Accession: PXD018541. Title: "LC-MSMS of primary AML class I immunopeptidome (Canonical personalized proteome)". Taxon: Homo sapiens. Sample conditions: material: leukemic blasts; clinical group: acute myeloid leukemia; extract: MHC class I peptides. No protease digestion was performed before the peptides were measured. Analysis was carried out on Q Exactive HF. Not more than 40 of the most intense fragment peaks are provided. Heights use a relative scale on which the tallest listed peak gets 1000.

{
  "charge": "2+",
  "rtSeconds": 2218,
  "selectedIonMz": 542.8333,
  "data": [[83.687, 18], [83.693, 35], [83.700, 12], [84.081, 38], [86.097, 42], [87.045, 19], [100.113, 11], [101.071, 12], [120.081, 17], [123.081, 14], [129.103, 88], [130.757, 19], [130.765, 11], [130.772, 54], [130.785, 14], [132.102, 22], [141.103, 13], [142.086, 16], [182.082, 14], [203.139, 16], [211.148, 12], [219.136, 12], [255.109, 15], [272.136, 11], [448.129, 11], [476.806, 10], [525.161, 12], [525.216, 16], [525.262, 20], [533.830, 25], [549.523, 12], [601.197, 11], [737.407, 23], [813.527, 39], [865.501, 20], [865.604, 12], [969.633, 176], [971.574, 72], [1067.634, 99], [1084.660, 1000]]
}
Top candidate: DRNLRVKAL
Assignment confidence: 0.99
Could also be: none found
PTMs: none | Precursor mass error: +0.7 ppm | Matched intensity: 69% | Backbone bonds with an ion: 4 of 8 | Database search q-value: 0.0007 | Source protein: Telomerase-binding protein EST1A (SMG6, Q86US8) | Position in protein: 1392-1400 | Protein's organism: Homo sapiens
Assigned peaks: 84.081 = K-NH3 immonium | 86.097 = L/I immonium | 132.102 = y1 | 203.139 = y2 | 255.109 = b2-NH3 | 272.136 = b2 | 476.806 = y8-NH3(2+) | 533.830 = precursor-H2O(2+) | 737.407 = b6-NH3 | 813.527 = y7 | 865.501 = b7-NH3 | 969.633 = y8 | 1084.660 = precursor